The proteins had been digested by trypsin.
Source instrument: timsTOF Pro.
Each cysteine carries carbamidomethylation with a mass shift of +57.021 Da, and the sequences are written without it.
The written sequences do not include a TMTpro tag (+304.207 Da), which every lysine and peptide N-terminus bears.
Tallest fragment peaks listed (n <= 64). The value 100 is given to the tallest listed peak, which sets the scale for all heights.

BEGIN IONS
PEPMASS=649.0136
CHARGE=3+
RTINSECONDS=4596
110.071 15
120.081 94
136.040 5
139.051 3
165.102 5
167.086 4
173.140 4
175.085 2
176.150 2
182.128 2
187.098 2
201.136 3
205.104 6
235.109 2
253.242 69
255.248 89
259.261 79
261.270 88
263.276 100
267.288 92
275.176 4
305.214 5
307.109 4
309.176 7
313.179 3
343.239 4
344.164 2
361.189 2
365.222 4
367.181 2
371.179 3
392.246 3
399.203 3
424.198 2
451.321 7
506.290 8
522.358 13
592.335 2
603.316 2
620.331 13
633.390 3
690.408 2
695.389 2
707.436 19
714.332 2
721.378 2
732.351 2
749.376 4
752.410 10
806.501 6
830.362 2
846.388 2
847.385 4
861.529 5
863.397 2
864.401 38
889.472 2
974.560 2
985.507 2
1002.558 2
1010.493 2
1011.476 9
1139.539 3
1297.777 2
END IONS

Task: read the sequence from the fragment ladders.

The precursor ion at m/z 649.0136 carries charge 3+, so its neutral mass is 1944.019 Da.

With water plus a proton (19.018) as the starting point, the y ladder from the C-terminus reads:
y1 451.321: +432.303 = K(+304.21)
y2 522.358: +71.037 = A
y4 707.436: +185.078 = a gap, perhaps A + N, or G + Q
y5 806.501: +99.065 = V
Step from the final y ion to the whole peptide (MH+): 1138.53 = residues not identified by this step

Here is the b series, read from the N-terminus and starting from a proton (1.007):
b1 392.246: +391.239 = S with the terminal +304.21
b2 506.290: +114.044 = N
b3 620.331: +114.041 = N
b4 749.376: +129.045 = E
b5 864.401: +115.025 = D
b6 1011.476: +147.075 = F
b7 1139.539: +128.063 = Q

Combined: SNNEDFQV{185.078}AK. These steps give only the mass of each gap.

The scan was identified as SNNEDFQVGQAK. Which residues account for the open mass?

Gap 185.078 -> GQ (185.080)
Total: 1944.020 Da calculated, 1944.019 Da from the precursor.

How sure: confident
Ions assigned:
F immonium: 120.081
b5: 864.401
y4: 707.436
b3: 620.331
y2: 522.358
b6: 1011.476
b2: 506.290
y1: 451.321
y5: 806.501
cleaved tag: 305.214
b5-NH3: 847.385
b4: 749.376
b1: 392.246
b7: 1139.539
y3-NH3: 633.390
a4: 721.378
a3: 592.335
b3-NH3: 603.316
y4-NH3: 690.408
b5-H2O: 846.388
b4-NH3: 732.351